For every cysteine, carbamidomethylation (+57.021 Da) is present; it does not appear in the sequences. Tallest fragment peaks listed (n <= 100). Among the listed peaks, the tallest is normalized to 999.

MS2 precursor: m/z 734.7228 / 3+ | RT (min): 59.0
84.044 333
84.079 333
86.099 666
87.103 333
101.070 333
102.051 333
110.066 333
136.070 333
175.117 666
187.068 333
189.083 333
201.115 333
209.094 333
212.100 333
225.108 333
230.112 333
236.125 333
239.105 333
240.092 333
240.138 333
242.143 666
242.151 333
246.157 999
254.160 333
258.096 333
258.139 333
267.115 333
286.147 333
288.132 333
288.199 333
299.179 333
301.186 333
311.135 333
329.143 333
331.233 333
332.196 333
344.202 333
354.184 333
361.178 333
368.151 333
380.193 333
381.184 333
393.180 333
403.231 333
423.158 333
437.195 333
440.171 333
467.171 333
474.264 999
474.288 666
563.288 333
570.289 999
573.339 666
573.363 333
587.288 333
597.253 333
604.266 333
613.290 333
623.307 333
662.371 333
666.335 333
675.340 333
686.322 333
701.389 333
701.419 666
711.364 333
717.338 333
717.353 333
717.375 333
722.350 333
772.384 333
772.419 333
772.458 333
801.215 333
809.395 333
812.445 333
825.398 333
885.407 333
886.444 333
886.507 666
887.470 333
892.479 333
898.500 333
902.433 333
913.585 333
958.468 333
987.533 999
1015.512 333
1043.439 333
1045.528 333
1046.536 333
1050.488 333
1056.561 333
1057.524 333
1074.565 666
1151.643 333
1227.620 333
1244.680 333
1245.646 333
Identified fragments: 246.157 -> y2, 474.264 -> y4, 570.289 -> b5, 987.533 -> y9, 86.099 -> immonium L/I, 175.117 -> y1, 573.339 -> y5, 1074.565 -> y10, 84.044 -> immonium E-18, 101.070 -> immonium Q, 242.151 -> b2, 311.135 -> int(EQA-18), 329.143 -> int(EQA), 332.196 -> int(AFL), 361.178 -> y3, 701.389 -> y6, 717.353 -> b6, 772.419 -> y7, 812.445 -> b7-18, 1015.512 -> b9, 1056.561 -> y10-18, 1057.524 -> y10-17, 1227.620 -> y12-17, 1244.680 -> y12
Proposed sequence: LQEQAFLQGLSTNAQVIDAR [0.99]
Elemental formula: C95H156N28O32
Monoisotopic mass: 2201.1440 Da
Mass error: +1.1 ppm
Intensity explained: 31%
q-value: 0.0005

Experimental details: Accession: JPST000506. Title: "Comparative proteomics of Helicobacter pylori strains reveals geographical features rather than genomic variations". Recorded for this sample: organism: Helicobacter pylori. Digestion: trypsin.